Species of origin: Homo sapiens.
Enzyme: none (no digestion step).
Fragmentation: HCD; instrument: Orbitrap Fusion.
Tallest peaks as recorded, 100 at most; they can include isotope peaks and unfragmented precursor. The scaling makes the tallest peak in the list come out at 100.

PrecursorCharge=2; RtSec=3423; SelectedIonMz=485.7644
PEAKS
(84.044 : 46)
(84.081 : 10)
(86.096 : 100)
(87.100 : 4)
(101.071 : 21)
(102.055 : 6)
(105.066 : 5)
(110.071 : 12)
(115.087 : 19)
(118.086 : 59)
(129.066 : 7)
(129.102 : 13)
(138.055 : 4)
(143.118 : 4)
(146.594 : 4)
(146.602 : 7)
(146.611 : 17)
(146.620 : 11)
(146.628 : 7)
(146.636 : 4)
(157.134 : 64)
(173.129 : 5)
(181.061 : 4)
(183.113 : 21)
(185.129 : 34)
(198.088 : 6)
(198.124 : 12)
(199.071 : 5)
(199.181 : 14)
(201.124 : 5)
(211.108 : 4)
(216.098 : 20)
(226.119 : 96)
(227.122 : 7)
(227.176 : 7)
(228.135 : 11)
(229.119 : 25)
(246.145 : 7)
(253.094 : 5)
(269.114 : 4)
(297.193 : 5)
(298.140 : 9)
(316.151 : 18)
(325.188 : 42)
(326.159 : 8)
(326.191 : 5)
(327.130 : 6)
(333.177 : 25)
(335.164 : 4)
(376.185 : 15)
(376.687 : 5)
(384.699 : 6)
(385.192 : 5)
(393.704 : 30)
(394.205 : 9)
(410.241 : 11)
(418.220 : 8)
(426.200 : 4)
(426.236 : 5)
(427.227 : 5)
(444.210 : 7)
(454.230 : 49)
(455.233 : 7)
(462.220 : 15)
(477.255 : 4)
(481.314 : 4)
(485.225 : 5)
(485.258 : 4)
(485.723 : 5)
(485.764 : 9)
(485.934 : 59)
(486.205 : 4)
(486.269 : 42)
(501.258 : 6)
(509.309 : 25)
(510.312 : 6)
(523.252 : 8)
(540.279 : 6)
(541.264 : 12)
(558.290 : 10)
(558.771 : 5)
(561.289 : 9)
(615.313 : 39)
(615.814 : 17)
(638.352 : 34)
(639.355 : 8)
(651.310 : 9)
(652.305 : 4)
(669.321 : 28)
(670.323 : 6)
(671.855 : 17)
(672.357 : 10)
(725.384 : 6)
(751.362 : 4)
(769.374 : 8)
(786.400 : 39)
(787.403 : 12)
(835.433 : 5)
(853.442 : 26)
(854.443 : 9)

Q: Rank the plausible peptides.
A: {"ALPQVESQV": "99%"}

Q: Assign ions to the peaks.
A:
86.096 → imm(L/I)
157.134 → a(2)
118.086 → y(1)
454.230 → PQVE internal
84.044 → imm(E-H2O)
325.188 → PQV internal
786.400 → y(7)
185.129 → b(2)
638.352 → b(6)
669.321 → PQVESQ internal
853.442 → b(8)
333.177 → y(3)
509.309 → b(5)
229.119 → y(2)-NH3
101.071 → imm(Q)
316.151 → y(3)-NH3
462.220 → y(4)
541.264 → PQVES internal
787.403 → y(7) 13C
228.135 → y(2)-H2O
410.241 → b(4)
561.289 → y(5)
854.443 → b(8) 13C
485.764 → parent 2+
639.355 → b(6) 13C
769.374 → y(7)-NH3
455.233 → PQVE internal 13C
444.210 → y(4)-H2O
246.145 → y(2)
102.055 → imm(E)
670.323 → PQVESQ internal 13C
725.384 → b(7)
510.312 → b(5) 13C
326.191 → PQV internal 13C
835.433 → b(8)-H2O
481.314 → a(5)
477.255 → parent-NH3 2+
87.100 → imm(L/I) 13C

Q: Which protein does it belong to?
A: Lysine-specific demethylase 5A (KDM5A, P29375), residues 1039 to 1047.

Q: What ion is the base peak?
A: Peak at m/z 86.096, assigned imm(L/I): the immonium ion of leucine or isoleucine.

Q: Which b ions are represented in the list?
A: b2, b4, b5, b6, b7 and b8.

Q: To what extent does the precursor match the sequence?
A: The calculated m/z equals 485.7638; accordingly, the error equals +1.2 ppm.